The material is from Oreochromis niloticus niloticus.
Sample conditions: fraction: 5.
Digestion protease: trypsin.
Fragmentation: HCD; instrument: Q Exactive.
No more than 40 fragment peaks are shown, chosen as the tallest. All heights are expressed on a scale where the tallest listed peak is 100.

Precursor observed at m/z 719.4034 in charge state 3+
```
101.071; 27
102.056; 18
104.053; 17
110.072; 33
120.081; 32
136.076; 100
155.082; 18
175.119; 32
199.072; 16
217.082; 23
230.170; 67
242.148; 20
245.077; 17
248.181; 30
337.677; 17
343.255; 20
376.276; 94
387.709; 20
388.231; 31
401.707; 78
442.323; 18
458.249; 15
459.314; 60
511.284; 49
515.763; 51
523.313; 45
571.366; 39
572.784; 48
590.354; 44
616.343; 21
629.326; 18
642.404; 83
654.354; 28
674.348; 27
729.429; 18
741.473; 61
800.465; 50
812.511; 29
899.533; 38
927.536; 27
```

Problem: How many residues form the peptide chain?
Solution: 17 amino acid residues.

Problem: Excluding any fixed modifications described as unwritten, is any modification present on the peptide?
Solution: Modified: yes (a TMT 6/10/11-plex tag on the N-terminus).

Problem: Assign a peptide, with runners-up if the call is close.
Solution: (+229.16)-GSHYQLDNLVAILDVNR
ID confidence: 0.90
Alternatives: none

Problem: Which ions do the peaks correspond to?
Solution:
| m/z | ion |
|---|---|
| 101.071 | imm. Q |
| 110.072 | imm. H |
| 136.076 | imm. Y |
| 175.119 | y1 |
| 230.170 | intact tag |
| 242.148 | internal-QL |
| 337.677 | b4(2+) |
| 388.231 | y3 |
| 401.707 | b5(2+) |
| 458.249 | b6(2+) |
| 511.284 | b3 |
| 515.763 | b7(2+) |
| 572.784 | b8(2+) |
| 616.343 | y5 |
| 629.326 | b9(2+) |
| 674.348 | b4 |
| 729.429 | y6 |
| 800.465 | y7 |
| 899.533 | y8 |

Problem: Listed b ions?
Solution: b3, b4, b5, b6, b7, b8 and b9.